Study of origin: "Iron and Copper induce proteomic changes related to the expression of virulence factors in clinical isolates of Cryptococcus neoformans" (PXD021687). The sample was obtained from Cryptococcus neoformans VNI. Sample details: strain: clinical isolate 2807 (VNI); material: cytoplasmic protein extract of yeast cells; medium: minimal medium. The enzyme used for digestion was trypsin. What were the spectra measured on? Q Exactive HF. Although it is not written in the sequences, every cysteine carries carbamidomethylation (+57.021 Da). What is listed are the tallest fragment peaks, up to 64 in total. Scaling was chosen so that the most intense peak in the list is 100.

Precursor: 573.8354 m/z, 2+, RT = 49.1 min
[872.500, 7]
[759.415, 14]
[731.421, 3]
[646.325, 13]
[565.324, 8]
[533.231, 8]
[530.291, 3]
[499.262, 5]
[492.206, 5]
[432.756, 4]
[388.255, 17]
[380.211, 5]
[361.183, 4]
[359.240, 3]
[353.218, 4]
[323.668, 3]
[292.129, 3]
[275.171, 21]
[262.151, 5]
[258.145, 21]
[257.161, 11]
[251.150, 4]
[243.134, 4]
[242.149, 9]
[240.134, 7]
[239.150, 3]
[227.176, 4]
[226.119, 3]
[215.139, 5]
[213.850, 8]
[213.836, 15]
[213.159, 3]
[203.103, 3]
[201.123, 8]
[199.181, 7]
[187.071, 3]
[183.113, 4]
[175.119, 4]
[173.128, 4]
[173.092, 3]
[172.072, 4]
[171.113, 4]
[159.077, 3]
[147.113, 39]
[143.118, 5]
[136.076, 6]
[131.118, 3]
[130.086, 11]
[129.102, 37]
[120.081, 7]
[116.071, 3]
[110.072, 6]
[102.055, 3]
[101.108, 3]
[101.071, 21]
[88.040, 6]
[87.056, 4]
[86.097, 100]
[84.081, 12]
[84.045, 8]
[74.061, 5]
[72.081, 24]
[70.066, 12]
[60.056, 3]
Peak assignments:
- y1 +K, 147.113
- y2 +Q, 275.171
- y3 +L, 388.255
- b4, 499.262
- b5 +F, 646.325
- b5 2+, 323.668
- b6 +I, 759.415
- b6 2+, 380.211
- b7 +L, 872.500
- y1-H2O, 129.102
- y1-NH3, 130.086
- y2-H2O, 257.161
- y2-NH3, 258.145
- a6, 731.421
- precursor-NH3 2+, 565.324
- IL-CO internal, 199.181
- IL internal, 227.176
- LQ internal, 242.149
- immonium V, 72.081
- immonium E-H2O, 84.045
- immonium K-NH3, 84.081
- immonium L/I, 86.097
- immonium N, 87.056
- immonium Q, 101.071
- immonium K, 101.108
- immonium E, 102.055
- immonium F, 120.081
Ranked matches: {"RENVFILQK": "secure"}
Modified residues: none
Chemical formula: C52H87N15O14
Calculated monoisotopic mass: 1145.6557 Da
Bonds covered: 5 of 8
Observed mass: 1145.656 Da
Order not fixed by the main ion series: R1-V4